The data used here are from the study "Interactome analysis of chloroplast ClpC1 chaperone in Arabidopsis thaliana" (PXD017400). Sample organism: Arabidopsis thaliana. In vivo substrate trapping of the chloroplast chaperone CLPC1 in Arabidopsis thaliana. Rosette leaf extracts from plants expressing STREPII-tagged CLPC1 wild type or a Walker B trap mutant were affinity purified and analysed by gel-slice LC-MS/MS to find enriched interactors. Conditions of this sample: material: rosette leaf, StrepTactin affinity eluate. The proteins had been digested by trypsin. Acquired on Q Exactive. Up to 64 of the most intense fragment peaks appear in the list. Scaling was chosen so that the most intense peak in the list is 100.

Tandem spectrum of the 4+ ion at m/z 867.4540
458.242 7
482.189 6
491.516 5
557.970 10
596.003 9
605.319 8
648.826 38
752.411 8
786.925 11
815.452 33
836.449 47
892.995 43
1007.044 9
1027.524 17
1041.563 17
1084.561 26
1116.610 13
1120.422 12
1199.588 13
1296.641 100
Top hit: IGYGGRPQSAKPVFNVILDSAPDGPDPLSEELK (0.90)
Modifications: none
Error: +2.6 ppm
Matched intensity: 89%
Backbone bonds with an ion: 10 of 32
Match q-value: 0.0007
Matched peaks: 458.242: internal PVFN, 482.189: internal PDGPD, 557.970: b16+++, 605.319: y5, 648.826: y12++, 786.925: b15++, 815.452: y7, 836.449: b16++, 892.995: b17++, 1007.044: b19++, 1027.524: y9, 1041.563: b20-H2O++, 1084.561: y10, 1199.588: y11, 1296.641: y12